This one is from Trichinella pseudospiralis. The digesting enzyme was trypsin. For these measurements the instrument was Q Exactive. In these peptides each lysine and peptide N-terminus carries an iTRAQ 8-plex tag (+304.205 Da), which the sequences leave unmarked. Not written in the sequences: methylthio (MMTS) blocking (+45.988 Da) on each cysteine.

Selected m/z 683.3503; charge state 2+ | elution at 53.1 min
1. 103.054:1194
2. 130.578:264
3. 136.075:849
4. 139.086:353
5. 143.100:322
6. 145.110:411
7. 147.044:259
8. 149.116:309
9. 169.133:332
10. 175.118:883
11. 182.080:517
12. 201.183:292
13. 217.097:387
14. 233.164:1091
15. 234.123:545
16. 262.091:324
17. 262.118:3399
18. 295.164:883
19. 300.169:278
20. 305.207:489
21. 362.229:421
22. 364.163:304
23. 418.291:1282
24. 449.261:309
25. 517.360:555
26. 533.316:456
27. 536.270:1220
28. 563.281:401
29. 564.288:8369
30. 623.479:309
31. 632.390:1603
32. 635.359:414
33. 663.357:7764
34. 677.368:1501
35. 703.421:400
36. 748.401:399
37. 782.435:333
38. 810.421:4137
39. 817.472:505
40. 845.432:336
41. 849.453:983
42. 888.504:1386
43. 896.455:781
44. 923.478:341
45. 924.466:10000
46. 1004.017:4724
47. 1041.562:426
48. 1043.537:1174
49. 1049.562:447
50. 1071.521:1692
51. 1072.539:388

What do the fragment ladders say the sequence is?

Given a precursor m/z of 683.3503 and a charge of 2+, the neutral mass equals 1364.686 Da.

In the b series, reading runs from the N-terminus and begins at a proton (1.007):
b1 362.229: +361.222 = G with the terminal +304.21
b2 449.261: +87.032 = S
b3 564.288: +115.027 = D
b4 663.357: +99.069 = V
b5 810.421: +147.064 = F
b6 924.466: +114.045 = N
b7 1071.521: +147.055 = F
Step from the last b ion to MH+ less water: 276.16 = possibly L/I + Y (order not shown)

From these steps alone: GSDVFNF(276.16 Da).

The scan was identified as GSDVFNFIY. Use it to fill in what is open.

The gap of 276.16 is IY, calculated 276.147.
Calculated mass 1364.692 Da; observed 1364.686 Da.

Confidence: 99%
Peaks accounted for:
182.080 y1
295.164 y2
362.229 b1
449.261 b2
564.288 b3
663.357 b4
810.421 b5
924.466 b6
1071.521 b7
635.359 a4
1043.537 a7
234.123 FN-CO internal
262.118 FN internal
136.075 imm Y